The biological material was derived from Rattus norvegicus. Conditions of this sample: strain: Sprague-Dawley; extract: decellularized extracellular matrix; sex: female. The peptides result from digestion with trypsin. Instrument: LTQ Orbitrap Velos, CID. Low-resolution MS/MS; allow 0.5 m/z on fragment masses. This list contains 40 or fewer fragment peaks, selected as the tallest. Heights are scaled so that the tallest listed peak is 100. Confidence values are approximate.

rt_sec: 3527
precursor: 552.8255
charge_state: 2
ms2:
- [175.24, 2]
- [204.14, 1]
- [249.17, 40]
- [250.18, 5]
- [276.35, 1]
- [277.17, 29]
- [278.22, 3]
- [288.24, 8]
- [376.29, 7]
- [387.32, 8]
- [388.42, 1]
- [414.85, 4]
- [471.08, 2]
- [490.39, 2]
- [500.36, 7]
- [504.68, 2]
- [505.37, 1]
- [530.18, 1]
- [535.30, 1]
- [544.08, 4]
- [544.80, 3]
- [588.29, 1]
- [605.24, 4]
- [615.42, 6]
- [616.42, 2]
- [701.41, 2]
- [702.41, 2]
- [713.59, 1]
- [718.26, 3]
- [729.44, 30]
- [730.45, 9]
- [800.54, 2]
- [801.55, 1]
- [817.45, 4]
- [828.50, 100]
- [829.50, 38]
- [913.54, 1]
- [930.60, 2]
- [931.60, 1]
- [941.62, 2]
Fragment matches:
* 175.24 = y1
* 249.17 = a2
* 277.17 = b2
* 288.24 = y2
* 376.29 = b3
* 387.32 = y3
* 388.42 = y3 iso1
* 414.85 = y7²⁺
* 490.39 = b4
* 500.36 = y4
* 588.29 = b5-NH3
* 605.24 = b5
* 615.42 = y5
* 616.42 = y5 iso1
* 701.41 = b6-NH3
* 718.26 = b6
* 729.44 = y6
* 730.45 = y6 iso1
* 800.54 = b7-NH3
* 801.55 = b7-NH3 iso1
* 817.45 = b7
* 828.50 = y7
* 829.50 = y7 iso1
* 913.54 = b8-NH3
* 930.60 = b8
* 931.60 = b8 iso1
Best match: YIVNDLVLR (confident, 99%)
PTMs: none; Chemical formula: C51H85N13O14; Theoretical neutral mass: 1103.6339 Da; Mass error: +2.3 ppm; Protein: Cholesterol side-chain cleavage enzyme, mitochondrial (Cyp11a1, P14137); Organism: Rattus norvegicus; Measured neutral mass: 1103.636 Da; Order not shown by the fragments: Y1-I2